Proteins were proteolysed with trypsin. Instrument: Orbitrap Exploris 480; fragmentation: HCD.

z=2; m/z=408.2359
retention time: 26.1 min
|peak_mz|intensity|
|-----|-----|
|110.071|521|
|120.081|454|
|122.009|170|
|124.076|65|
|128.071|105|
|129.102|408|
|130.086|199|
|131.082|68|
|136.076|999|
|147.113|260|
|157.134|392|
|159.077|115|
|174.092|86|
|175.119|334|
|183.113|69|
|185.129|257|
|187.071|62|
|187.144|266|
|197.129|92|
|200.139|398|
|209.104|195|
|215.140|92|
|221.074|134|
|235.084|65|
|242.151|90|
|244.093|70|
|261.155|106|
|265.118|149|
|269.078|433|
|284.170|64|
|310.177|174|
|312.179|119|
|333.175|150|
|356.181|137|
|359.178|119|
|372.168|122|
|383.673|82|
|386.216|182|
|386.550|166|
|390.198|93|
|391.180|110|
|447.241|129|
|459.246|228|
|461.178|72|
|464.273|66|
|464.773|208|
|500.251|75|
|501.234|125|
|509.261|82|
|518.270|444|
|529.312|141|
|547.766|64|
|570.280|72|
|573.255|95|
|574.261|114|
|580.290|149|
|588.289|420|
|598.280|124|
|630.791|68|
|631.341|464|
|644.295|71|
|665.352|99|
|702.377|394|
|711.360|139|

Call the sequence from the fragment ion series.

The 2+ precursor at m/z 408.2359 corresponds to a neutral mass of 814.457 Da.

y ions, from the C-terminus, starting at water plus a proton (19.018):
y1 147.113: +128.095 = K
y2 261.155: +114.042 = N
y3 390.198: +129.043 = E
y5 631.341: +241.143 = possibly L/I + Q
y6 702.377: +71.036 = A
Subtracting the last y ion from MH+: 113.09 = L/I

These singly charged ions give only part of the sequence: LA{241.143}ENK. I and L are not distinguished.

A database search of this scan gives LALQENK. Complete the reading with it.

- LQ: calculated 241.143, observed 241.143
Whole peptide: calculated 814.455 Da, measured 814.457.

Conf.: strong, 95%
Annotation: {"147.113": "y1", "261.155": "y2", "390.198": "y3", "631.341": "y5", "702.377": "y6", "185.129": "b2", "129.102": "y1-H2O", "130.086": "y1-NH3", "500.251": "y4-H2O", "501.234": "y4-NH3", "157.134": "a2"}